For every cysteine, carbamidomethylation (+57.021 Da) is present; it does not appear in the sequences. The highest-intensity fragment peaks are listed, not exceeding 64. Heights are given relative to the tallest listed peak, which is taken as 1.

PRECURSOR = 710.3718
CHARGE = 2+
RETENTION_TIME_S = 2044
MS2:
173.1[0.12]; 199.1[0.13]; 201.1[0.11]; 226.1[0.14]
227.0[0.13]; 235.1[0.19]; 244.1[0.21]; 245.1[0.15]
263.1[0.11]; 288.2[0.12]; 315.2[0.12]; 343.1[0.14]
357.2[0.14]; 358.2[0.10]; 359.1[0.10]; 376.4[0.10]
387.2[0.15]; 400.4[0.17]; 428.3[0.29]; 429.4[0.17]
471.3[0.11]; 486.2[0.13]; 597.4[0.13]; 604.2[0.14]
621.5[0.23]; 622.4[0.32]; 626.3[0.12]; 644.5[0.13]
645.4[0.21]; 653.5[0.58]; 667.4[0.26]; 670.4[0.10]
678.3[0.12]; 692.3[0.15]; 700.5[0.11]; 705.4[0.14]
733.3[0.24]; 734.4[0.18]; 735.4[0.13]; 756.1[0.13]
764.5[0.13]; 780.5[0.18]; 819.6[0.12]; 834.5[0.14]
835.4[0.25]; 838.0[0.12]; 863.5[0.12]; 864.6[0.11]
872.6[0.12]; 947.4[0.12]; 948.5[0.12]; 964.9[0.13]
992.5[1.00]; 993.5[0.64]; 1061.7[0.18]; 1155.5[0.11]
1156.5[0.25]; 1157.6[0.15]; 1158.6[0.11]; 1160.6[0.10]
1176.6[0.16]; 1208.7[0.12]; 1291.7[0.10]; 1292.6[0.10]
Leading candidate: KDALPDIYDEIK, high, 99%
Mods: none
Share of listed intensity explained: 35%
Cleavages seen: 7 of 11
Explained peaks: [(226.1, "b2-H2O"), (244.1, "b2"), (315.2, "b3"), (400.4, "a4"), (428.3, "b4"), (486.2, "y4-H2O"), (622.4, "b6-H2O"), (667.4, "y5"), (780.5, "y6"), (992.5, "y8"), (993.5, "y8 iso1"), (1160.6, "b10"), (1176.6, "y10"), (1291.7, "y11"), (1292.6, "y11 iso1")]

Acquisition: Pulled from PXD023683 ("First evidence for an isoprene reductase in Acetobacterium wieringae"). Recorded for this sample: organism: enrichment culture (Acetobacterium wieringae and Comamonas sp.); material: cells; medium: H2/bicarbonate minimal medium; treatment: isoprene; time: 10 days. Protease: trypsin. The measurements used Orbitrap Fusion Lumos as the mass spectrometer and HCD for fragmentation. Fragment tolerance: 0.5 m/z.